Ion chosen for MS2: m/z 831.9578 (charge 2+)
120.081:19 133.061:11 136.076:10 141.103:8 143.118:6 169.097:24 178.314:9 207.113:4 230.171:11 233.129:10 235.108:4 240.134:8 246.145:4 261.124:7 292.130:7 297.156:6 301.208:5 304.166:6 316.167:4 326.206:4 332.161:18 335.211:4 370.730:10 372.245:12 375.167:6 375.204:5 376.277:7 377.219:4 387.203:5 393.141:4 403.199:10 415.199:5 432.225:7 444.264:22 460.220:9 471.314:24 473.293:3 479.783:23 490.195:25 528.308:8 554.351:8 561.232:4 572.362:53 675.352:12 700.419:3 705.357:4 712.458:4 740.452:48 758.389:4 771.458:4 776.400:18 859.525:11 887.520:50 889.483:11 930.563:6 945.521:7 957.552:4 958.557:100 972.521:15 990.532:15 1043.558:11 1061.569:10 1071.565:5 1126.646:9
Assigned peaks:
mz,ion
133.061,y1 +N
246.145,y2 +I
705.357,y7
776.400,y8 +A
301.208,b1 +(tmt)-A
372.245,b2 +A
471.314,b3 +V
572.362,b4 +T
740.452,b6 +PA
887.520,b7 +F
958.557,b8 +A
1126.646,b10 +PA
554.351,b4-H2O
712.458,a6
859.525,a7
930.563,a8
141.103,int(PA-CO)
169.097,int(PA)
207.113,int(AY-CO)
235.108,int(AY)
240.134,int(APA)
292.130,int(YAG)
316.167,int(PAF)
332.161,int(PAY)
387.203,int(PAFA)
403.199,int(APAY)
460.220,int(PAYAG)
120.081,imm. F
136.076,imm. Y
230.171,intact tag
Call: (tmt)-AAVTPAFAPAYAGIN
Posterior probability: 0.99
Competing matches: none close
Calculated monoisotopic mass: 1661.8980 Da
Mass error: +1.8 ppm
Share of listed intensity explained: 64%
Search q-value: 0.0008
Neutral mass: 1661.901 Da
Cleavage: one end was not made by the enzyme
Stretches of unproven order: P5-A6, P9-A10, Y11-G13

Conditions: Organism(s): Arabidopsis thaliana. Experimental condition: strain: Col-4; material: seedlings; genotype: wild type; medium: half-strength Murashige and Skoog, 1% sucrose, agar; fraction: 5. The digestion used trypsin. Setup: Orbitrap Fusion Lumos, HCD.